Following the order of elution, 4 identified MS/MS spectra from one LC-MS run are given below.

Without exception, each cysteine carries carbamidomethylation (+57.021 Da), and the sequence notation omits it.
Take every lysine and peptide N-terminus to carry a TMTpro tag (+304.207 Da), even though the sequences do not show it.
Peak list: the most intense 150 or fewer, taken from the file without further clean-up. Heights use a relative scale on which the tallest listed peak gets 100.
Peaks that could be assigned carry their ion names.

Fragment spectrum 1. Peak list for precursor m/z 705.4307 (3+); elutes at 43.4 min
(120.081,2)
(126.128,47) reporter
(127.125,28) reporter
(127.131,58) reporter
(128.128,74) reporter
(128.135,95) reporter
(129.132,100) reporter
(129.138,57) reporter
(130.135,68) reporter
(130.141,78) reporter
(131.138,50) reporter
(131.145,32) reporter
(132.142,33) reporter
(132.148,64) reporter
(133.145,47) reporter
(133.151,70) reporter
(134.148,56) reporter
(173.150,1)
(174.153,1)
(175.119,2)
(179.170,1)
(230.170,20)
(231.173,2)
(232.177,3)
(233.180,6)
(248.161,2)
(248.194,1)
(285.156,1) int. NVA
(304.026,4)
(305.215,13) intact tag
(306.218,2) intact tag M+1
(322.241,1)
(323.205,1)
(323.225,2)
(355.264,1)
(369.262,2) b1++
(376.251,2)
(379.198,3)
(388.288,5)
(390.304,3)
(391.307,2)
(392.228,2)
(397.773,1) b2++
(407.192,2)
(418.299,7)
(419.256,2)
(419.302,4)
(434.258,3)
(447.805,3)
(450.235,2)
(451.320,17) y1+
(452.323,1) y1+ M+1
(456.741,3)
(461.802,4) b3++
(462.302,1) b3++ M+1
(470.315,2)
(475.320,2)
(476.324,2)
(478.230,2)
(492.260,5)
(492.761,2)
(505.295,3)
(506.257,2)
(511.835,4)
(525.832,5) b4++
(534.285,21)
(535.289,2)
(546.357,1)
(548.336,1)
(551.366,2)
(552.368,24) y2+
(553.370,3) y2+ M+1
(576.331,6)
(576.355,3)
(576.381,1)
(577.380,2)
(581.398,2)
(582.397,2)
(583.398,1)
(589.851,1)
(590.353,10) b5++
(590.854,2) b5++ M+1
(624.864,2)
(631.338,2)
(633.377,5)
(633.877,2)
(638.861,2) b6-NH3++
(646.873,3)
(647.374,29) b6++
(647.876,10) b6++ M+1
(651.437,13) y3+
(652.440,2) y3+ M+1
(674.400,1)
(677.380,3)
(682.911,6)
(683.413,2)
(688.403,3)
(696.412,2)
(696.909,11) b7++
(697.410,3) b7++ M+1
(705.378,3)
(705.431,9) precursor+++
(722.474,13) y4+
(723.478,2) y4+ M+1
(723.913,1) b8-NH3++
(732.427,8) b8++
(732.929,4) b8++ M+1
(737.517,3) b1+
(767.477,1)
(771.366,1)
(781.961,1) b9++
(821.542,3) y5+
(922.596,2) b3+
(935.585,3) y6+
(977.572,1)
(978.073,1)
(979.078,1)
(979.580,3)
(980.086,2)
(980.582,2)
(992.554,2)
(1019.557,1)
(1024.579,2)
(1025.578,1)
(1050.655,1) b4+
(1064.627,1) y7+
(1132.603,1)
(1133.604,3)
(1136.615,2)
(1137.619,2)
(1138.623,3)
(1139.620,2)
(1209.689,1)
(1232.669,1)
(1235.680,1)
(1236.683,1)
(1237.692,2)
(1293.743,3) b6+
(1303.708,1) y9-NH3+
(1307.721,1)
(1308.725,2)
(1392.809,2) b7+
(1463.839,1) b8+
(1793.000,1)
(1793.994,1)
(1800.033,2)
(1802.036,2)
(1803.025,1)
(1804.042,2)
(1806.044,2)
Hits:
1) KGQQENVAVTK [99%]
Neutral mass: 2113.270 Da

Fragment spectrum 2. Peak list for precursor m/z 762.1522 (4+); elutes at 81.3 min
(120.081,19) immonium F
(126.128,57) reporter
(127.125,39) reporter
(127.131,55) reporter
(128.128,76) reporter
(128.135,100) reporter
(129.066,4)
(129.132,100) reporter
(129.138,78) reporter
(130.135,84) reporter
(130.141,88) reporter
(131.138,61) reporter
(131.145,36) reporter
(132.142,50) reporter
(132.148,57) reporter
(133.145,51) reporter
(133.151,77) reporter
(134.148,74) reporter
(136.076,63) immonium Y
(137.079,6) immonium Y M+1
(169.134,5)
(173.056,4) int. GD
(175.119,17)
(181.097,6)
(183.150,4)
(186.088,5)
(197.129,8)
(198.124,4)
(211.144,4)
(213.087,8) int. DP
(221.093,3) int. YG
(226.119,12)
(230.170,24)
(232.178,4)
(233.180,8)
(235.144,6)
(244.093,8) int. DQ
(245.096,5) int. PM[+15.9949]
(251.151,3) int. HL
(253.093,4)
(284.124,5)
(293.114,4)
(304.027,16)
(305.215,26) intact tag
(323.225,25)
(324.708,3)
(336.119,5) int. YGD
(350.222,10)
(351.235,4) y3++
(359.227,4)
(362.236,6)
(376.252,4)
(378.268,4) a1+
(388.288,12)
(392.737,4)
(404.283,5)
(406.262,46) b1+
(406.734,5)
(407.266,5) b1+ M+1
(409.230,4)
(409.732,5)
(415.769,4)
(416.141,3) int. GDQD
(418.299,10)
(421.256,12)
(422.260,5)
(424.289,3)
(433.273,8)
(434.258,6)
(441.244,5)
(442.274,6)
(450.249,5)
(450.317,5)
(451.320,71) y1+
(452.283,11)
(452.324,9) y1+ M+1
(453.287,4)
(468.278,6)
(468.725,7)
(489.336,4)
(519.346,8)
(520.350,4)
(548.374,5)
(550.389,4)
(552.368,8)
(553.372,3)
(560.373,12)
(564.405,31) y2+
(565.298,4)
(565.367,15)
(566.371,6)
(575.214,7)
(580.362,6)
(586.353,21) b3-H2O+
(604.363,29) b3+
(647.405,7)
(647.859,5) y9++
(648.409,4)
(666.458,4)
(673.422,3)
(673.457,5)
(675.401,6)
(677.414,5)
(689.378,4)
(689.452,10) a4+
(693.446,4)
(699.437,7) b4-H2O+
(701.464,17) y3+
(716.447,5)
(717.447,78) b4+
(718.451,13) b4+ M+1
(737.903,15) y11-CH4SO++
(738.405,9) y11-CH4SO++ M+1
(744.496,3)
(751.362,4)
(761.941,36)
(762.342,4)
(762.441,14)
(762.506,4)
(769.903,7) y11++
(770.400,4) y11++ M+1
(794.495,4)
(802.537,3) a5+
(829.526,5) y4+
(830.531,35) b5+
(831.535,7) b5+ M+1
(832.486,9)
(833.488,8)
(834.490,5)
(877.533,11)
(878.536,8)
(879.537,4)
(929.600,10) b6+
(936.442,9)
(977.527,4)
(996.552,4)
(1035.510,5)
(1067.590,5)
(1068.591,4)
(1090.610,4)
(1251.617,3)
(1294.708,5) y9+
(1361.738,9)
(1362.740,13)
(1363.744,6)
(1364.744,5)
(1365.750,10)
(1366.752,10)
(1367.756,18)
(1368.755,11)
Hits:
1) TPTLIVYGDQDPM[+15.9949]GSSSFQHLK [99%]
Neutral mass: 3044.580 Da

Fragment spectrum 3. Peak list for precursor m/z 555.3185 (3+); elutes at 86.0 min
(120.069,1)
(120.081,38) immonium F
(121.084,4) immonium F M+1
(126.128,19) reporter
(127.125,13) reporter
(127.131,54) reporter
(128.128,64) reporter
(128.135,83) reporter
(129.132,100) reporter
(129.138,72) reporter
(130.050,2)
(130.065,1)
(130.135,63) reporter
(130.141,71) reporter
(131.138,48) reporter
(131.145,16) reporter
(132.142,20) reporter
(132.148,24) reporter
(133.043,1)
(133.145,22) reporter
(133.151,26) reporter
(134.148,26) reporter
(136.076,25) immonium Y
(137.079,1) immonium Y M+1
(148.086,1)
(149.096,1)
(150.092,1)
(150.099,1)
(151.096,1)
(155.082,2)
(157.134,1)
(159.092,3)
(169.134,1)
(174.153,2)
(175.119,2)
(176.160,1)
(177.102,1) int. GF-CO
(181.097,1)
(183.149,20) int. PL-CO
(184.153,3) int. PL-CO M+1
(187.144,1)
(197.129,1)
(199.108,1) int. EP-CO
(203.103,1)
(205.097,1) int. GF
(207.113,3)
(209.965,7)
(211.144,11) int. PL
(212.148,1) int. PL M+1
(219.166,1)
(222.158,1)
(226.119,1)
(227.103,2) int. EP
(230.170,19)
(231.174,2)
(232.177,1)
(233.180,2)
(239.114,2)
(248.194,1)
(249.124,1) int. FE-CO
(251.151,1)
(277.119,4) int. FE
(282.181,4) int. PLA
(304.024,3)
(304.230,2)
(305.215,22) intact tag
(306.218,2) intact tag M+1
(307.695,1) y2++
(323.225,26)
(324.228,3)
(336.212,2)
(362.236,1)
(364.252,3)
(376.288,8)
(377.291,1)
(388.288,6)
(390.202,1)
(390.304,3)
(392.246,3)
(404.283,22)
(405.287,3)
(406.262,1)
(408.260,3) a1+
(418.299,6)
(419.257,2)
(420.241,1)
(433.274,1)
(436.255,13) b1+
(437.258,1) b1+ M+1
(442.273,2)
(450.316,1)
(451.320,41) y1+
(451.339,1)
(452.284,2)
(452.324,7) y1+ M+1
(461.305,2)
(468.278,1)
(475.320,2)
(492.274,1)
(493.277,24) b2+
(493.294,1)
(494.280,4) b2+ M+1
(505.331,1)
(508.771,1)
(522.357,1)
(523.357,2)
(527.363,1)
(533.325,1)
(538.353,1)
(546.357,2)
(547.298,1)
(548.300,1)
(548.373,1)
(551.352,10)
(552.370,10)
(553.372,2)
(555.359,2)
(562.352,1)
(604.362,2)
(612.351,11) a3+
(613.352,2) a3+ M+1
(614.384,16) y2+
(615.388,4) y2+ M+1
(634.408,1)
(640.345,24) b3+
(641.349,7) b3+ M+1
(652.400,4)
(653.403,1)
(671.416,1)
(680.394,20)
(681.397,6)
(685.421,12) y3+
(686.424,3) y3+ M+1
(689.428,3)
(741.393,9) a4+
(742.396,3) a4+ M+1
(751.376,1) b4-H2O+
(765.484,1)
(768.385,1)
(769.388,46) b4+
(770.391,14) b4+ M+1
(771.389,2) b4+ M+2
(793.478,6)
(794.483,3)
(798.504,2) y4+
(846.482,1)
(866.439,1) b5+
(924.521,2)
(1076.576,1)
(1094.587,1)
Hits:
1) MGFEPLAYK [99%]
Neutral mass: 1662.934 Da

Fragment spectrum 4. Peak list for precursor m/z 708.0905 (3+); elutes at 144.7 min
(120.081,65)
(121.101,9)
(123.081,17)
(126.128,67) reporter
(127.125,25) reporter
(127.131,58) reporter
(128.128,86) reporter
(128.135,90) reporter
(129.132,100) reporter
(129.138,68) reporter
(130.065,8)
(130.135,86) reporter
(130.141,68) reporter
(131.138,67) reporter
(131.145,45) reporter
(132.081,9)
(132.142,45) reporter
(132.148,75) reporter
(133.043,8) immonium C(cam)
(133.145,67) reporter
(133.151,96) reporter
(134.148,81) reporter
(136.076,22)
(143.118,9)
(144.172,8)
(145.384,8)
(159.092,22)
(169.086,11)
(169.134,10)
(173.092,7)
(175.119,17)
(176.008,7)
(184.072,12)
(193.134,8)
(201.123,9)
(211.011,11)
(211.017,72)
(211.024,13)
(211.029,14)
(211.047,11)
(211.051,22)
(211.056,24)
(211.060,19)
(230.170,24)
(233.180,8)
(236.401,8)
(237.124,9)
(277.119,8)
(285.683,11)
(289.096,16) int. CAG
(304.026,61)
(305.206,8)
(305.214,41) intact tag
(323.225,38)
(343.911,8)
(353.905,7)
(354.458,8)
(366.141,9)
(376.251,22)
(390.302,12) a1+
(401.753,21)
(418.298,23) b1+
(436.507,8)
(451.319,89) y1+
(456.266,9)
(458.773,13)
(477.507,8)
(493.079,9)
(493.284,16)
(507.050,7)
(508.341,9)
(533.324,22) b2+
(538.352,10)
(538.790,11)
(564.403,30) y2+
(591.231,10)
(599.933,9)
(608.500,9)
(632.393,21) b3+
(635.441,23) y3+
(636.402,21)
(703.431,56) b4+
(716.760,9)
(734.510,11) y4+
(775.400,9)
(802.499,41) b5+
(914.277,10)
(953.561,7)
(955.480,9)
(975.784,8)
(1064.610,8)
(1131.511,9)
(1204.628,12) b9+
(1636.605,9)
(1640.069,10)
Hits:
1) IDVAVNCAGIAVAIK [99%]
Neutral mass: 2121.250 Da

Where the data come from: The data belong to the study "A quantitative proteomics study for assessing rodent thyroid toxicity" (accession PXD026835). Organism: Rattus norvegicus. Male Wistar rats were fed the direct thyroid toxicant propylthiouracil or the indirect toxicant phenytoin at two doses for 2 or 4 weeks, or 4 weeks plus 2 weeks recovery, with vehicle-diet controls, to study thyroid toxicity by multi-omics. Liver and thyroid proteomes were measured in TMTpro 16-plex mixes, each combining treatment groups, controls and a pooled reference. The runs here are the two fractions of one liver TMT mix. Experimental condition: strain: Wistar (RjHan:WI), male; material: liver; fraction: 1. The protease used was trypsin. Mass spectrometer Q Exactive HF, fragmentation HCD.